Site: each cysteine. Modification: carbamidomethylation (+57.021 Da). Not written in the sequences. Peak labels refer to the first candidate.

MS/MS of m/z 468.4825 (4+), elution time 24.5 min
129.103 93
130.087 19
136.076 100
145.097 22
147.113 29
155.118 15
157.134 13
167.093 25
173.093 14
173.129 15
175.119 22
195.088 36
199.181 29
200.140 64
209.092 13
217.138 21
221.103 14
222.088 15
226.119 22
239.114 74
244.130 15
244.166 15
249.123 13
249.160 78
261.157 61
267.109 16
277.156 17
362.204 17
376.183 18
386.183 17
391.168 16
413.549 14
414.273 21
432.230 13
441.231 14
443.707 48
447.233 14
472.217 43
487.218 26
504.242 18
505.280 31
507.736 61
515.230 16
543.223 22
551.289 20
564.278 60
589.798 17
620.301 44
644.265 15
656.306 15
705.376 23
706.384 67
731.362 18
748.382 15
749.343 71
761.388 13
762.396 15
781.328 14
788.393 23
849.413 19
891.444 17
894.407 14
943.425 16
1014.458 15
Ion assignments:
129.103: y1-H2O
239.114: b2
261.157: y2
147.113: y1
487.218: y4-NH3
543.223: int. HFEE
849.413: y7
130.087: y1-NH3
376.183: y3
504.242: y4
386.183: b3
391.168: b6 2+
515.230: b4
644.265: b5
244.130: y2-NH3
781.328: b6
894.407: b7
221.103: b2-H2O
Best match: THFEEHIKPTFQDNK - 99%
Mods: none
Formula: C84H123N23O26
Theoretical neutral mass: 1869.9010 Da
Precursor mass error: -0.0 ppm
Bond coverage: 11 of 14
Protein's organism: Gibberella zeae
Order taken from the database: T1-H2, P9-F11

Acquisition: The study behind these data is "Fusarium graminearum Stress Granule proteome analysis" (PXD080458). Origin (species): Fusarium graminearum. Sample details: extract: stress granule-enriched fraction. Peptides were generated by digestion with trypsin. Instrument of acquisition: Q Exactive.